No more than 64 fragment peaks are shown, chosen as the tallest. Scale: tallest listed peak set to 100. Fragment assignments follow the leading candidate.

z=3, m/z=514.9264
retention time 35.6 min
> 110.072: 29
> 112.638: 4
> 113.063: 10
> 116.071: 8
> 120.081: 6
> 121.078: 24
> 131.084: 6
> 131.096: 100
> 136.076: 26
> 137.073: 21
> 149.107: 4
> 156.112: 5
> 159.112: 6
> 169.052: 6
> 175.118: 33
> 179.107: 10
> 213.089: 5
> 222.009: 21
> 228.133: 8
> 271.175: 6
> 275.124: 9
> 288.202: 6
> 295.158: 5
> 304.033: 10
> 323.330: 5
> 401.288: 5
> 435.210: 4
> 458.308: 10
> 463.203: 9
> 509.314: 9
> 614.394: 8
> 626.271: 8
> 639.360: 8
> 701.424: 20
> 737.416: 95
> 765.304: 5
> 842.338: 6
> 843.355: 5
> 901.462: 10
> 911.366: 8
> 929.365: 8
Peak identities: 175.118 [y1], 288.202 [y2], 401.288 [y3], 458.308 [y4], 614.394 [y6], 701.424 [y7], 463.203 [b4], 626.271 [b5], 842.338 [b7], 929.365 [b8], 271.175 [y2-NH3], 911.366 [b8-H2O], 435.210 [a4], 228.133 [internal GGI], 110.072 [immonium H], 136.076 [immonium Y]
Candidate sequences:
  STHHYTDSVGGILR 99%
PTMs: none
Elemental formula: C66H103N21O22
Precursor mass error: -0.8 ppm
Matched intensity: 33%
Taxon: Escherichia coli
Neutral mass: 1541.757 Da
Order not fixed by the main ion series: S1-H4, T6-D7, V9-G10

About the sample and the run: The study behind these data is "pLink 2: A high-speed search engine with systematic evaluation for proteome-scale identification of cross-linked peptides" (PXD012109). The origin of the sample is Escherichia coli. Sample conditions: material: periplasmic proteins; medium: M9 medium; mixed: unlabeled and 15N-labeled cells; fraction: 7. Proteins were subjected to digestion with trypsin. MS instrument: Q Exactive | fragmentation: HCD.